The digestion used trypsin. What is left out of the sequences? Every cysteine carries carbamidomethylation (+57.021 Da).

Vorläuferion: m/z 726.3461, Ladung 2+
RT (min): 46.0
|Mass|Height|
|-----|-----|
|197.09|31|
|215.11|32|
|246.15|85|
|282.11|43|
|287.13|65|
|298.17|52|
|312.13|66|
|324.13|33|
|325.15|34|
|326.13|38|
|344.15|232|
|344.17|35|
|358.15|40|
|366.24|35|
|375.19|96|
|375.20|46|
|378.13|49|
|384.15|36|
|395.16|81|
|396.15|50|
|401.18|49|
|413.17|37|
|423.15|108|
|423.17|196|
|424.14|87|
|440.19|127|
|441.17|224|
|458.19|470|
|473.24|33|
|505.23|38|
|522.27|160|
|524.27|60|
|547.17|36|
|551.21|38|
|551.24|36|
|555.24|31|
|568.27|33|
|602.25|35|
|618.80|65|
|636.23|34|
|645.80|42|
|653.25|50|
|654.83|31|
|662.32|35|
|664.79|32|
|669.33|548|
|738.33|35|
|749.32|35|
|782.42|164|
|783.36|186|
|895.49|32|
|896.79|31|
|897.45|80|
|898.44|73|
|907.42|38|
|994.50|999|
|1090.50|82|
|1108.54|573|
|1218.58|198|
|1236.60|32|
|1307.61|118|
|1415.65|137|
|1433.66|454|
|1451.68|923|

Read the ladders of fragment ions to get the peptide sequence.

A neutral mass of 1450.678 Da follows from the precursor at m/z 726.3461 with charge 2+.

y ions, from the C-terminus, starting at water plus a proton (19.018):
y2 246.15: +227.13 = maybe A + R, or L/I + N, or Q + V; order not shown
y3 375.20: +129.05 = maybe E
y4 522.27: +147.07 = F
y5 669.33: +147.06 = F
y6 782.42: +113.09 = L/I
y7 897.45: +115.03 = D
y8 994.50: +97.05 = P
y9 1108.54: +114.04 = N
y10 1236.60: +128.06 = Q
Remaining mass between the last y ion and MH+: 215.08 = maybe N + T, or Q + S; order not shown

From the N-terminus, the b series, with one proton (1.007) as its origin:
b? 344.15: +343.14 = residues not identified by this step
b? 458.19: +114.04 = N
b? 783.36: +325.17 = residues not identified by this step

Sequence with mass gaps: [gap 215.08]QNPDLFF[gap 129.05][gap 227.13]. Each L may be isoleucine.

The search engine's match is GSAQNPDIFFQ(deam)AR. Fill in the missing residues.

- GSA: calculated 215.091, observed 215.08
- Q(deam): calculated 129.043, observed 129.05
- AR: calculated 227.138, observed 227.13
Whole peptide: calculated 1450.684 Da, measured 1450.678.

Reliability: 99%
Assigned peaks:
y2	246.15
y3	375.20
y4	522.27
y5	669.33
y6	782.42
y7	897.45
y8	994.50
y9	1108.54
y10	1236.60
y10++	618.80
b4	344.15
b5	458.19
b8	783.36
y4-NH3	505.23
y10-H2O	1218.58
y11-NH3++	645.80
b5-H2O	440.19
b5-NH3	441.17
b7-NH3	653.25
parent	1451.68
int(SAQN)	401.18
int(PDIF)	473.24